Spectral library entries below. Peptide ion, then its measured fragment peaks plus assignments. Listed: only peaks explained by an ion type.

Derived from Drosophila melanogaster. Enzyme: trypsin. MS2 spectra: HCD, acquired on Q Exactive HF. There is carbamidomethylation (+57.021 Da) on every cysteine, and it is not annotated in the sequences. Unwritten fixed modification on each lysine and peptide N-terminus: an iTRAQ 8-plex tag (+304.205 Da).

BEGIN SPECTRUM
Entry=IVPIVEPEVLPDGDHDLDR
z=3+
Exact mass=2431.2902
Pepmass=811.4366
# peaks
102.055;19 [E immonium],
110.071;18 [H immonium],
112.087;2 [R-NH3 immonium],
158.092;4 [y1-NH3+],
175.119;41 [y1+],
183.149;18 [int(PI-CO)],
185.092;3 [int(PD-CO)],
199.107;30 [int(EP-CO)],
201.122;7 [int(VE-CO)],
209.091;8 [int(EP-H2O)],
211.143;20 [int(PI)],
213.087;5 [int(PD)],
227.102;69 [int(EP)],
229.119;9 [int(VE)],
253.092;6 [int(DH)],
273.119;2 [y2-NH3+],
290.145;2 [y2+],
305.208;22 [tag ion],
310.211;8 [int(VPI)],
326.171;32 [int(VEP)],
385.134;3 [int(PDGD)],
390.298;12 [a1+],
403.230;26 [y3+],
414.183;2 [y7++],
418.293;81 [b1+],
425.137;3 [int(DGDH)],
439.252;12 [int(PIVE)],
455.214;2 [int(VEPE)],
471.697;2 [y8++],
489.365;6 [a2+],
517.361;100 [b2+],
518.255;4 [y4+],
520.223;7 [y9++],
614.415;2 [b3+],
637.215;5 [int(PDGDHD)],
655.314;42 [y5+],
699.504;6 [a4+],
727.496;35 [b4+],
809.349;2 [y7-H2O+],
826.565;19 [b5+],
827.363;24 [y7+],
942.386;5 [y8+],
955.609;30 [b6+],
1021.432;3 [y9-H2O+],
1039.440;45 [y9+],
1181.695;7 [b8+],
1251.590;3 [y11+],
1477.689;6 [y13+]
END SPECTRUM
Probability correct: 99%

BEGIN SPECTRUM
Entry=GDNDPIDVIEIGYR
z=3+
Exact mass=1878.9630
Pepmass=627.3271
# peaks
102.054;10 [E immonium],
112.086;5 [R-NH3 immonium],
136.075;33 [Y immonium],
158.091;20 [y1-NH3+],
175.117;46 [y1+],
305.207;23 [tag ion],
326.168;27 [int(DPI)],
328.181;6 [int(IDV)],
362.228;14 [b1+],
378.175;4 [y3-NH3+],
395.200;20 [y3+],
477.254;25 [b2+],
491.257;5 [y4-NH3+],
508.283;36 [y4+],
591.295;19 [b3+],
637.325;29 [y5+],
688.306;5 [b4-H2O+],
689.296;4 [b4-NH3+],
706.321;100 [b4+],
750.404;21 [y6+],
803.373;5 [b5+],
849.475;19 [y7+],
964.499;34 [y8+],
1031.492;20 [b7+]
END SPECTRUM
Probability correct: 99%

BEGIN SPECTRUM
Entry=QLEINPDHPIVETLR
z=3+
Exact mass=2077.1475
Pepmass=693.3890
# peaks
102.054;4 [E immonium],
110.070;100 [H immonium],
175.117;14 [y1+],
183.147;10 [int(PI-CO)],
211.142;5 [int(PI)],
213.084;2 [int(PD)],
235.117;2 [int(HP)],
350.143;3 [int(PDH)],
389.245;3 [y3+],
433.265;18 [b1+],
546.347;10 [b2+],
617.354;11 [y5+],
675.391;21 [b3+],
730.438;4 [y6+],
788.466;4 [b4+],
827.490;37 [y7+],
902.510;10 [b5+],
964.532;8 [y8+],
1114.590;8 [b7+]
END SPECTRUM
Probability correct: 99%

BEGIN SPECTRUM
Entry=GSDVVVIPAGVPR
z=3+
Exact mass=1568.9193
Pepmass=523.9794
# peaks
112.086;4 [R-NH3 immonium],
158.091;5 [y1-NH3+],
175.119;31 [y1+],
226.117;29 [int(PAG)],
255.142;46 [y2-NH3+],
272.169;21 [y2+],
305.206;7 [tag ion],
325.183;20 [int(PAGV)],
362.229;5 [b1+],
428.255;16 [y4+],
499.296;30 [y5+],
564.285;79 [b3+],
596.344;100 [y6+],
663.351;68 [b4+],
709.434;13 [y7+],
762.419;60 [b5+],
808.501;6 [y8+],
861.485;22 [b6+]
END SPECTRUM
Probability correct: 99%